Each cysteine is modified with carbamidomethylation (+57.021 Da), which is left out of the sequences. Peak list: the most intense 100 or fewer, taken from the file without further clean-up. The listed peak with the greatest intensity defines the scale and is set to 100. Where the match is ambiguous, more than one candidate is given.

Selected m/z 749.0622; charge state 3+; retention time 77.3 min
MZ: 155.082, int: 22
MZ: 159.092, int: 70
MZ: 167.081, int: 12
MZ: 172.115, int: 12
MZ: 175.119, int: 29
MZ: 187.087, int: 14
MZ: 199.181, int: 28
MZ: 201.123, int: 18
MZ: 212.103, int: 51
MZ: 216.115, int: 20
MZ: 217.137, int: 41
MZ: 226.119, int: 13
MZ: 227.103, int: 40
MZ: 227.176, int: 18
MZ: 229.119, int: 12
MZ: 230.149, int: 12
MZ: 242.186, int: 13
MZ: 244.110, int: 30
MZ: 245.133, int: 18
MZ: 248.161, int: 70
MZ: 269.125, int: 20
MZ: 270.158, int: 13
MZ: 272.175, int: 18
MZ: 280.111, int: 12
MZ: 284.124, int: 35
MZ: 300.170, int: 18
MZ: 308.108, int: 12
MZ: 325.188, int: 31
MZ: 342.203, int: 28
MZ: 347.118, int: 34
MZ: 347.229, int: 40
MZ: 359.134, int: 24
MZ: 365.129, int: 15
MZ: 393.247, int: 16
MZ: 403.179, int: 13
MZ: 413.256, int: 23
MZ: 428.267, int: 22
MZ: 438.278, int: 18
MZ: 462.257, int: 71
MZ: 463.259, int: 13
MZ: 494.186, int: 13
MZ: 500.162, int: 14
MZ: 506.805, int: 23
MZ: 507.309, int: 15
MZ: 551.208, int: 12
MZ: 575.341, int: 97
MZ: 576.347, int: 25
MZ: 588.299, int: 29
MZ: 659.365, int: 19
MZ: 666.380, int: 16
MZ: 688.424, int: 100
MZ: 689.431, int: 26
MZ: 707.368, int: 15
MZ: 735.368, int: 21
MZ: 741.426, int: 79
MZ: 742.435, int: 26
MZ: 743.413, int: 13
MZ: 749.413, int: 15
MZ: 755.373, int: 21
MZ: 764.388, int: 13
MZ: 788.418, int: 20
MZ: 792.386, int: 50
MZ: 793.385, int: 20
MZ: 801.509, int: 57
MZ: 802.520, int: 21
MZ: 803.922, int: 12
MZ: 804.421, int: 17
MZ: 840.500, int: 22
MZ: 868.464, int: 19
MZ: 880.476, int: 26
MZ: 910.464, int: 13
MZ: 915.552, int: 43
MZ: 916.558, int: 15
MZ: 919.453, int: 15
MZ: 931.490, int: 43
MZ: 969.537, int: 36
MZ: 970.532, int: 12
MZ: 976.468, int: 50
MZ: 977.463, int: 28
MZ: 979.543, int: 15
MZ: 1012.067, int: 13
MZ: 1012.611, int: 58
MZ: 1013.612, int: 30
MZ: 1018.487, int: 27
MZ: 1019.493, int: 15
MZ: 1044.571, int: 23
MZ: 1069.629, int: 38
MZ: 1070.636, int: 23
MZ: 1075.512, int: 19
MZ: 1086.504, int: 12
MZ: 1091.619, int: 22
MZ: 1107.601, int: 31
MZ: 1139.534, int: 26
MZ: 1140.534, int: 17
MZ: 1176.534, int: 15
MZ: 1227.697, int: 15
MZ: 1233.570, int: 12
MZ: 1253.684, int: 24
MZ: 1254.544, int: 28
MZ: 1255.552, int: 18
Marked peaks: {"159.092": "immonium W", "230.149": "y2-H2O", "242.186": "b2", "248.161": "y2", "269.125": "int(GPN)", "284.124": "int(GPE)", "325.188": "int(PNL)", "342.203": "int(LID)", "347.229": "y3", "365.129": "int(CFG)", "428.267": "b3", "462.257": "y4", "463.259": "y4 M+1", "494.186": "int(WCF)", "506.805": "y9++", "507.309": "y9++ M+1", "551.208": "int(WCFG)", "575.341": "y5", "576.347": "y5 M+1", "588.299": "b4", "666.380": "int(PNLLID)", "688.424": "y6", "689.431": "y6 M+1", "707.368": "a5", "735.368": "b5", "764.388": "a6", "792.386": "b6", "793.385": "b6 M+1", "801.509": "y7", "915.552": "y8", "916.558": "y8 M+1", "1012.611": "y9", "1013.612": "y9 M+1", "1018.487": "b8", "1019.493": "b8 M+1", "1069.629": "y10", "1070.636": "y10 M+1", "1075.512": "b9", "1227.697": "y12", "1233.570": "b11"}
Rank 1: KIWCFGPEGTGPNLLIDVTK
Reliability: secure, 99%
Chemical formula: C103H161N25O29S
Theoretical neutral mass: 2244.1613 Da
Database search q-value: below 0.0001
Taxon: Dreissena polymorpha
Observed mass: 2244.165 Da
Stretches of unproven order: K1-I2, P7-E8, T19-K20

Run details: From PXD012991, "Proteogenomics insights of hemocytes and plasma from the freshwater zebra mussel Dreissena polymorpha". The sample originates from Dreissena polymorpha. Proteins were cut into peptides with trypsin. The experiment used Q Exactive as its mass spectrometer.